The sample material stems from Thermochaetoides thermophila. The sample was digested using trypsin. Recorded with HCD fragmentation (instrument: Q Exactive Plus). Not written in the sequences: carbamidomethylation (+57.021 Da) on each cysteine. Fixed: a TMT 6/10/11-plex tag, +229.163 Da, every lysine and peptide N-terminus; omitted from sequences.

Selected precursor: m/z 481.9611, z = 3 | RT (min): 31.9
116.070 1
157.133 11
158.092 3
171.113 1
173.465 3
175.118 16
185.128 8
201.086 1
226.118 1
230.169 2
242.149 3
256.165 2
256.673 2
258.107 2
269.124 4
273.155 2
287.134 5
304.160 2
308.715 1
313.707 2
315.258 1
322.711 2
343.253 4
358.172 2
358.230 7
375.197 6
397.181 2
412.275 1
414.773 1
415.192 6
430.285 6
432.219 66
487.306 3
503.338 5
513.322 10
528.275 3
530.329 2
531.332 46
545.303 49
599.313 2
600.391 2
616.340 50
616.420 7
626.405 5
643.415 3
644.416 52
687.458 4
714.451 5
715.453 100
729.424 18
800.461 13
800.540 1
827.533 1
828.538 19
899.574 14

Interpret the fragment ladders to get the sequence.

The neutral mass calculated from the precursor m/z 481.9611 and charge 3+ is 1442.861 Da.

y ions read from the C-terminal end; the starting point is water plus a proton (19.018):
y1 175.118: +156.100 = R
y2 304.160: +129.042 = E
y3 375.197: +71.037 = A
y4 432.219: +57.022 = G
y5 545.303: +113.084 = L/I
y6 616.340: +71.037 = A
y7 729.424: +113.084 = L/I
y8 800.461: +71.037 = A
End of the y ladder to MH+: 643.41 = a stretch of undetermined residues

b ions in order from the N-terminus, measured from a proton (1.007):
b1 343.253: +342.246 = L/I with the terminal +229.16
b2 430.285: +87.032 = S
b3 531.332: +101.047 = T
b4 644.416: +113.084 = L/I
b5 715.453: +71.037 = A
b6 828.538: +113.085 = L/I
b7 899.574: +71.036 = A

The matching sequence is LSTIALALGAER, which has a calculated mass of 1442.866 Da. The steps do not tell L from I, so the letters chosen there are not shown by the ladders.

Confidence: 0.99
Annotated peaks:
y1 +R	175.118
y2 +E	304.160
y3 +A	375.197
y4 +G	432.219
y5 +L	545.303
y5++	273.155
y6 +A	616.340
y7 +L	729.424
y8 +A	800.461
b1 +L	343.253
b2 +S	430.285
b3 +T	531.332
b4 +I	644.416
b5 +A	715.453
b6 +L	828.538
b7 +A	899.574
y1-NH3	158.092
y2-NH3	287.134
y3-NH3	358.172
y4-NH3	415.192
y5-NH3	528.275
y6-NH3	599.313
b2-H2O	412.275
b3-H2O	513.322
b4-H2O	626.405
a1	315.258
a3	503.338
a4	616.420
a5	687.458
a6	800.540
IA-CO internal	157.133
LG internal	171.113
IA internal	185.128
AE internal	201.086
ALG internal	242.149
ALA internal	256.165
GAE internal	258.107
tag ion	230.169